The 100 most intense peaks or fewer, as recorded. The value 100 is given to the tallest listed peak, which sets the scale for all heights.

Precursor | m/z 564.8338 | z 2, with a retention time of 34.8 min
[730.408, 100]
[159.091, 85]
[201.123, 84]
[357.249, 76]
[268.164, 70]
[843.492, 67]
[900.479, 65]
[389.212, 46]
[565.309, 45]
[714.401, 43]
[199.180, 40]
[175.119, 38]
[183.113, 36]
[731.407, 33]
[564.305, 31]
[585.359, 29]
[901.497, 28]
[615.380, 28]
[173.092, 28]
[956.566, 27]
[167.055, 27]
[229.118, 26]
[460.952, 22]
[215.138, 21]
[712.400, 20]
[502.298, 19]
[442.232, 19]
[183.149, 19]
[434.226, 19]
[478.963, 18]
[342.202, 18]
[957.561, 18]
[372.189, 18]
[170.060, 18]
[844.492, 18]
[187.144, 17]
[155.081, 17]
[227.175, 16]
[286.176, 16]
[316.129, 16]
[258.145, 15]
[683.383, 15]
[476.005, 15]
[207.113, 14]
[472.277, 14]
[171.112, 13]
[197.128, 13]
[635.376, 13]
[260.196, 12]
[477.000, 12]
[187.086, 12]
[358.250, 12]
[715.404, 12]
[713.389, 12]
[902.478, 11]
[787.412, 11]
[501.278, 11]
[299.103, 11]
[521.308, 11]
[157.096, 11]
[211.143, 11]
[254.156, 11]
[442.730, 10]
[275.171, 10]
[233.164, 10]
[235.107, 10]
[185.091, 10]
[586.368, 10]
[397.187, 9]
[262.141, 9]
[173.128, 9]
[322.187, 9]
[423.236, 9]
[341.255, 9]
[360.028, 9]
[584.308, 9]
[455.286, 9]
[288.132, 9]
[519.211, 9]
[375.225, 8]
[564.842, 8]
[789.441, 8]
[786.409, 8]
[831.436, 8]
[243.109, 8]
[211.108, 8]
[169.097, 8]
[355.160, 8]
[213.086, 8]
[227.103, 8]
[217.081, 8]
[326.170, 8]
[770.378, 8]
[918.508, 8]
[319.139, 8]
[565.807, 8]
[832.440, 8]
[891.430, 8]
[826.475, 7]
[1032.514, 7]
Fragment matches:
| m/z | ion |
|---|---|
| 275.17 | y2 |
| 389.21 | y3 |
| 502.30 | y4 |
| 615.38 | y5 |
| 730.41 | y6 |
| 843.49 | y7 |
| 956.57 | y8 |
| 173.09 | b2 |
| 286.18 | b3 |
| 258.15 | y2-NH3 |
| 372.19 | y3-NH3 |
| 712.40 | y6-H2O |
| 713.39 | y6-NH3 |
| 826.48 | y7-NH3 |
| 155.08 | b2-H2O |
| 268.16 | b3-H2O |
| 342.20 | internal LID |
| 455.29 | internal LIDL |
| 731.41 | y6 isotope |
| 844.49 | y7 isotope |
| 957.56 | y8 isotope |
Call: ATLIDLINQK [99%]
Modified residues: none; Elemental formula: C50H89N13O16; Monoisotopic mass: 1127.6550 Da; Neutral mass: 1127.653 Da; Order not fixed by the main ion series: A1-T2, Q9-K10

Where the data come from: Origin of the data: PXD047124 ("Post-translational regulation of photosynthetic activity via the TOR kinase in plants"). Sample origin: Nicotiana benthamiana. Protein digestion was performed with trypsin. Tandem mass spectra were obtained on Q Exactive by means of HCD fragmentation.